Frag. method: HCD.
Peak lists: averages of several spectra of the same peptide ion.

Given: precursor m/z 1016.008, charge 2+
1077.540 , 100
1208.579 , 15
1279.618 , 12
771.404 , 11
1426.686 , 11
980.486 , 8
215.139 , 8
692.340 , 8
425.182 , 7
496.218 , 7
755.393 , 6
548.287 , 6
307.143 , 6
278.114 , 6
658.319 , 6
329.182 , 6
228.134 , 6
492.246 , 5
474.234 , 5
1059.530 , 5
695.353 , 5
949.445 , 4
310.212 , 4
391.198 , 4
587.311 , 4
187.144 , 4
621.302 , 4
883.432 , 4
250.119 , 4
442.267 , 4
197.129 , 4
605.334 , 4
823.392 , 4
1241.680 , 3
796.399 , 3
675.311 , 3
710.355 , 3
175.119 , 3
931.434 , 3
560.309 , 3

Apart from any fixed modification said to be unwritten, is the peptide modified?
Yes. Present: carbamidomethylation on C17.

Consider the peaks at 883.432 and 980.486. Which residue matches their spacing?
Peak-to-peak difference 97.054; matches proline (P), residue mass 97.053.

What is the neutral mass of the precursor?
2030.001 Da; that is (m/z − 1.00728) times 2.

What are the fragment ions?
307.143 y_2 +C[+57.0215]K, 548.287 y_5 +GAI, 695.353 y_6 +F, 796.399 y_7 +T, 883.432 y_8 +S, 980.486 y_9 +P, 1077.540 y_10 +P, 1208.579 y_11 +M, 1279.618 y_12 +A, 1426.686 y_13 +F, 215.139 b_2 +IT, 442.267 b_4 +IN, 605.334 b_5 +Y, 474.234 y_4-NH3, 1059.530 y_10-H2O, 197.129 b_2-H2O, 310.212 b_3-H2O, 187.144 a_2, 228.134 IN internal, 250.119 NY-CO internal, 278.114 NY internal, 329.182 TIN internal, 391.198 INY internal, 425.182 NYF internal, 492.246 TINY internal, 496.218 NYFA internal

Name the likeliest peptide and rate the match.
ITINYFAMPPSTFGAIC[+57.0215]K
Est. probability: 99%

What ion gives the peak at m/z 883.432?
Ion y_8 is the peak at m/z 883.432: the last 8 residues (STFGAICK), charge 1+.

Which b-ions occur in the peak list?
b2, b4 and b5.